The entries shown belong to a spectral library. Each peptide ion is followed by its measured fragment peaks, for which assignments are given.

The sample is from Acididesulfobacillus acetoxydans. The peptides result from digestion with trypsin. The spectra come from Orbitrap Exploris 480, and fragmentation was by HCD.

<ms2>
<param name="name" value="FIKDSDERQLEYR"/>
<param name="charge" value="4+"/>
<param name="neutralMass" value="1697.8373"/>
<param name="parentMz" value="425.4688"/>
<mz_values>102.056 110.072 120.081 129.103 136.076 147.114 157.134 175.120 233.166 282.169 338.185 395.206 395.706 416.213 432.741 446.187 449.215 467.228 474.566 474.897 480.240 488.257 488.752 497.261 512.258 517.934 533.931 534.274 554.774 560.281 563.335 581.305 589.825 590.312 598.291 646.802 647.303 655.806 719.853 754.327</mz_values>
<intensity_values>5 7 100 49 12 3 9 15 14 4 27 5 6 10 5 4 4 10 7 9 14 8 4 34 4 5 3 5 6 6 7 4 9 4 13 8 15 45 18 6</intensity_values>
<assignment>"imm(E)" "" "imm(F)" "" "imm(Y)" "" "" "y1" "a2" "" "y2" "" "" "" "y6^2+" "KDSD internal" "y3-H2O" "y3" "" "" "y11^3+" "y7-H2O^2+" "y7-NH3^2+" "y7^2+" "" "y12^3+" "" "" "y8^2+" "b9^2+" "" "" "" "" "y9^2+" "y10-H2O^2+" "" "y10^2+" "y11^2+" ""</assignment>
</ms2>
How sure: almost certain